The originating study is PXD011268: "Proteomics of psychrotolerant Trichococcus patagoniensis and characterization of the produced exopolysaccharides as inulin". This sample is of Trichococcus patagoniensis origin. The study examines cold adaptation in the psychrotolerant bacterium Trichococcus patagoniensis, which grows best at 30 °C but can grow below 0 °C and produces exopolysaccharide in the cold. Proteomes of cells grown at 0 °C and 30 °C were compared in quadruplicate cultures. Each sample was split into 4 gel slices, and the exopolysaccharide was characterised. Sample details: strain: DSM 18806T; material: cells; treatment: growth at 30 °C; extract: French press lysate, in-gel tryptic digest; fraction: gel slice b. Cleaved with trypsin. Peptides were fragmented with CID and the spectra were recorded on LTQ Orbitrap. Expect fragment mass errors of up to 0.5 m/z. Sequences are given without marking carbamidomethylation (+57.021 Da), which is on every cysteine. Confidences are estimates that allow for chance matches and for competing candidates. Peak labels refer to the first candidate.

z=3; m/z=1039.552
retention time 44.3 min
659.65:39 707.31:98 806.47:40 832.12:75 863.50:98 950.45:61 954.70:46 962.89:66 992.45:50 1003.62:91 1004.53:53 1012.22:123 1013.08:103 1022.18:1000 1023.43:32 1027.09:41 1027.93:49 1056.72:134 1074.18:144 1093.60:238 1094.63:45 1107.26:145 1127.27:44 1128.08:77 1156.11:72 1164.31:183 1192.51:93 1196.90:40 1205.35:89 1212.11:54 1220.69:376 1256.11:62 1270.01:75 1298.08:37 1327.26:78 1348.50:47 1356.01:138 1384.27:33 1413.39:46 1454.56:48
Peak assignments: 707.31 [y7], 806.47 [y8 +V], 863.50 [y9 +G], 992.45 [y10 +E], 1093.60 [y11 +T], 1192.51 [y12 +V], 832.12 [y16 2+], 1022.18 [y20 2+], 1107.26 [y22 2+ +GI], 1164.31 [y23 2+ +N], 1220.69 [y24 2+ +L], 1327.26 [y26 2+ +NV], 1356.01 [y27 2+ +G], 1413.39 [y28 2+ +D], 1454.56 [b15], 962.89 [b19 2+], 1156.11 [b23 2+], 1205.35 [b24 2+ +V], 1256.11 [b25 2+ +T], 1003.62 [b20-H2O 2+], 1094.63 [y11 13C]
Call: GYADGNVLNGIPLGIKDNIVTEGVTTTAASR (confident, 99%)
Elemental formula: C134H222N38O47
Calculated mass: 3115.6150 Da
Intensity explained: 72%
Bond coverage: 15 of 30
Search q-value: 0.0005
Protein: Glutamyl-tRNA(Gln) amidotransferase subunit A (gatA, A0A2T5IMB0)
Protein positions: 62-92
Protein's organism: Trichococcus patagoniensis
Precursor neutral mass: 3115.634 Da
Order not shown by the fragments: G1-A3, N6-V7, G10-I11, P12-I15, K16-I19, T26-R31